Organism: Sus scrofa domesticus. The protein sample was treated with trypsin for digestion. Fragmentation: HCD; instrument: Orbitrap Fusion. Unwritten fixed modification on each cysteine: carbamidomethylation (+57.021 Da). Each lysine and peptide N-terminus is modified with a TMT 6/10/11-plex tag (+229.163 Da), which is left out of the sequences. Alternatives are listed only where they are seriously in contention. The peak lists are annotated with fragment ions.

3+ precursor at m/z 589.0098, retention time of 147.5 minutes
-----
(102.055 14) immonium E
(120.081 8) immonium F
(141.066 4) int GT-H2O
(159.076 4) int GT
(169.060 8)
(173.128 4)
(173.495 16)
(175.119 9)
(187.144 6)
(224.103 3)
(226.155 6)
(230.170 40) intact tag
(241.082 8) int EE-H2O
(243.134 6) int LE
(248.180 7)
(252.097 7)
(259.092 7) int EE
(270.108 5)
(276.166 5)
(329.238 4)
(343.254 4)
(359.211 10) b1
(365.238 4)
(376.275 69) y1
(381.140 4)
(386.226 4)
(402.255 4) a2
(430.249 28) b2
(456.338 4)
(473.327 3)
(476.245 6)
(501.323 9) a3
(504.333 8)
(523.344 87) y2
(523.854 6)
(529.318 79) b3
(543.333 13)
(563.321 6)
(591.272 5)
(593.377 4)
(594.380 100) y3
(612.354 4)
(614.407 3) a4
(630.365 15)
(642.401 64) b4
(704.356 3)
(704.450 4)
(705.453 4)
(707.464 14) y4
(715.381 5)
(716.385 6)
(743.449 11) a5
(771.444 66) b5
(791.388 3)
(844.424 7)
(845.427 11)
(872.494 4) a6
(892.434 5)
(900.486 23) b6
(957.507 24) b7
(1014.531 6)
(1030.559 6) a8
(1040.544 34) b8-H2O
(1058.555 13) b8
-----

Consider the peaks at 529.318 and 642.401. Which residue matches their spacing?
Observed 113.083, residue mass 113.084, matched to leucine or isoleucine (L/I).

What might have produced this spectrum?
- EAVLEEGTIAFK, firm, 99%

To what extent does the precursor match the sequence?
theoretical_mz=589.0098; error=0.0 ppm.

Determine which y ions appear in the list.
y1, y2, y3 and y4.

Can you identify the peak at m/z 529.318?
At m/z 529.318: b3, corresponding to the first 3 residues (EAV), charge 1+.